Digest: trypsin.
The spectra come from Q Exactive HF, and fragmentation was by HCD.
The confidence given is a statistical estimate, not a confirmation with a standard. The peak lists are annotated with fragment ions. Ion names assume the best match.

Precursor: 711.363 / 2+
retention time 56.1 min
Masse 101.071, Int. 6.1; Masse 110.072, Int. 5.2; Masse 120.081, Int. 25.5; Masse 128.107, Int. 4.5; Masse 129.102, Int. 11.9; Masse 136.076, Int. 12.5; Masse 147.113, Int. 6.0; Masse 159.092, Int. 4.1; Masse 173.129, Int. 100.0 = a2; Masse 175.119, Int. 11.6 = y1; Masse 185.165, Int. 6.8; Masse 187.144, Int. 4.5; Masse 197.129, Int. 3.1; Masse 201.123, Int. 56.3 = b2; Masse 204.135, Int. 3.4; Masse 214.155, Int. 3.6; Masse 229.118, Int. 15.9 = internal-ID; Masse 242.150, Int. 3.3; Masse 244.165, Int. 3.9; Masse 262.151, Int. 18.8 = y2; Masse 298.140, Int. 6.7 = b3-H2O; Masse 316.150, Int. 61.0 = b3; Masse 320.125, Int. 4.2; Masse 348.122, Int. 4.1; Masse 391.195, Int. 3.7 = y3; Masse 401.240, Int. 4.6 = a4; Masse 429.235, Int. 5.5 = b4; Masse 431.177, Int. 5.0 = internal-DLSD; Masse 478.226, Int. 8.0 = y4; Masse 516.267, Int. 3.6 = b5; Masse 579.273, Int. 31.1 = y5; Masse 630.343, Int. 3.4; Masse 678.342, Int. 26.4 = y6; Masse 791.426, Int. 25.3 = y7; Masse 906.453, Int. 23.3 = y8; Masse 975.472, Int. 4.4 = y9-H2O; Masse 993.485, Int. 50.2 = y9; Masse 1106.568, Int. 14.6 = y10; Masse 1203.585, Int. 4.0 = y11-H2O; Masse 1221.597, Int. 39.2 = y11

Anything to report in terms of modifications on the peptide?
No, none to report.

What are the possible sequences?
#1 SIDLSDLVTSESR (0.99)

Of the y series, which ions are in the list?
y1, y2, y3, y4, y5, y6, y7, y8, y9, y10 and y11.